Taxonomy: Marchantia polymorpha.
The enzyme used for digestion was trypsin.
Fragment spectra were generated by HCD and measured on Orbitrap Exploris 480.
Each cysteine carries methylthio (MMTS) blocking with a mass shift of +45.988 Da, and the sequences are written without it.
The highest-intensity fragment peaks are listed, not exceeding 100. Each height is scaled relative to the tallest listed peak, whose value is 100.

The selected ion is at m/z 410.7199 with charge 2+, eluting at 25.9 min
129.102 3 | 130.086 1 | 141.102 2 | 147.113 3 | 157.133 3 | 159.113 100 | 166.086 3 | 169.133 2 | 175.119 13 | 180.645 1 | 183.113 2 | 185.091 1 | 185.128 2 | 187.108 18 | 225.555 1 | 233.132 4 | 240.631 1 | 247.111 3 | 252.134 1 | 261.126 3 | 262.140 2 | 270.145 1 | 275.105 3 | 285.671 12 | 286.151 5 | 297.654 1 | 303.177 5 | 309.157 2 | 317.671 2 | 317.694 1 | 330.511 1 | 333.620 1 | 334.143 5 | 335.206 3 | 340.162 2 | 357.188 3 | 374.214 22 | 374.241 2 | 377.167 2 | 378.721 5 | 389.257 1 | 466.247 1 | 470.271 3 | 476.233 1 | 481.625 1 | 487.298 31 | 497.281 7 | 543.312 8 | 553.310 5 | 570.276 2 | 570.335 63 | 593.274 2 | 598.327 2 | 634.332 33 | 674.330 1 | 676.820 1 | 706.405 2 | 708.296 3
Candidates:
1) SVM[+15.9949]LAQR | 0.98
Monoisotopic mass: 819.4273 Da | Intensity explained: 81% | Cleavages seen: 5 of 6 | Protein: Clp R domain-containing protein (AXG93_3988s1100, A0A176VLV1) | Position in protein: 138-144 | Species: Marchantia polymorpha
Assignments:
175.119  y(1)
303.177  y(2)
374.214  y(3)
487.298  y(4)
634.332  y(5)
317.671  y(5)++
187.108  b(2)
334.143  b(3)
286.151  y(2)-NH3
357.188  y(3)-NH3
470.271  y(4)-NH3
570.335  y(5)-CH4SO
285.671  y(5)-CH4SO++
309.157  y(5)-NH3++
270.145  b(3)-CH4SO
159.113  a(2)
378.721  parent-CH4SO++
157.133  int(LA-CO)
185.128  int(LA)
233.132  int(M[+15.9949]L-CO)
247.111  int(VM[+15.9949])
261.126  int(M[+15.9949]L)